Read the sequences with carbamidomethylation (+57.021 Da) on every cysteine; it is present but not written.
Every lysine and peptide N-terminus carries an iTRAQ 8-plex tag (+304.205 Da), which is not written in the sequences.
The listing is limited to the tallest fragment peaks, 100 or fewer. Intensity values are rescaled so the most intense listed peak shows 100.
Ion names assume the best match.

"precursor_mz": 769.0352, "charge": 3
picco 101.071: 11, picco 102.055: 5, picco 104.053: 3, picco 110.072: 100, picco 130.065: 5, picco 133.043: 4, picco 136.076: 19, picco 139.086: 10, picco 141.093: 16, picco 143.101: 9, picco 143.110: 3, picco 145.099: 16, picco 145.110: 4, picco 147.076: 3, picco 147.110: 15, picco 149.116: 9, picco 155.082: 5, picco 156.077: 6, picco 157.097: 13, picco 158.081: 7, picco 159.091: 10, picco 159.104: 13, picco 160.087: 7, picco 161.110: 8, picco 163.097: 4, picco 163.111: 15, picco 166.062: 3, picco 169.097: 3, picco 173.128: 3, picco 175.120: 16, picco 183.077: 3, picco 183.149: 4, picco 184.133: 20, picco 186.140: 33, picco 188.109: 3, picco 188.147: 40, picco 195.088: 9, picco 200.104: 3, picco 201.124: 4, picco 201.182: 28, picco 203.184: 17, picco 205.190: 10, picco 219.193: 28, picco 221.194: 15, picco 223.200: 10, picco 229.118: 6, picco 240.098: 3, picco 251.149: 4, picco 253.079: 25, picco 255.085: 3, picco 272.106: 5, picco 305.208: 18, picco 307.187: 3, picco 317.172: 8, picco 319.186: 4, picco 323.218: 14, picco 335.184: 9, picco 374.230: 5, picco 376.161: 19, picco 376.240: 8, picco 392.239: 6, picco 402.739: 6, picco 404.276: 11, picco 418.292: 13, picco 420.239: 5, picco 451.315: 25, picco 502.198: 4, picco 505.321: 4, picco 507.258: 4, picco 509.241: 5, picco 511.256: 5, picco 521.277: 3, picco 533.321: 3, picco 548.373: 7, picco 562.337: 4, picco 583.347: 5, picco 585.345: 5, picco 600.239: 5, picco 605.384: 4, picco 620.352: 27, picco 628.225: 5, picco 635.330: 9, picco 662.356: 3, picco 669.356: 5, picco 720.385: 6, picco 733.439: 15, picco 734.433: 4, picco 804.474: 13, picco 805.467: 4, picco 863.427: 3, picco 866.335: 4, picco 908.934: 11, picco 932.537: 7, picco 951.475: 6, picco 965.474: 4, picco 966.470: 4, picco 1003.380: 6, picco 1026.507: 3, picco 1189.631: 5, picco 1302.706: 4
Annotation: 376.161 (y3), 866.335 (y7), 1003.380 (y8), 502.198 (y8++), 392.239 (b1), 505.321 (b2), 620.352 (b3), 733.439 (b4), 804.474 (b5), 932.537 (b6), 1189.631 (b8), 1302.706 (b9), 720.385 (b10++), 908.934 (b13++), 965.474 (b14++), 101.071 (imm(Q)), 102.055 (imm(E)), 110.072 (imm(H)), 133.043 (imm(C(cam))), 136.076 (imm(Y))
What it could be: {"SLDLAQQELHCCGIHGY": "near certain"}
Modified residues: only the fixed ones
Formula: C91[13C]7H153N28[15N]O31S2
Calculated monoisotopic mass: 2304.0934 Da
Mass error: -4.2 ppm
Share of listed intensity explained: 28%
Cleavages seen: 11 of 16
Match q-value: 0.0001
Species: Penaeus vannamei
Observed mass: 2304.084 Da
Peptide ends: one end was not made by the enzyme
Stretches of unproven order: Q7-E8, C11-G13, H15-Y17

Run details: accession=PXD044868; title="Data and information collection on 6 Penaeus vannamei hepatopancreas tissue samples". The specimen is from Penaeus vannamei. Conditions of this sample: material: hepatopancreas; treatment: white spot syndrome virus infection; time: 12 h post infection. Digestion of the proteins employed trypsin. Instrument | Q Exactive HF.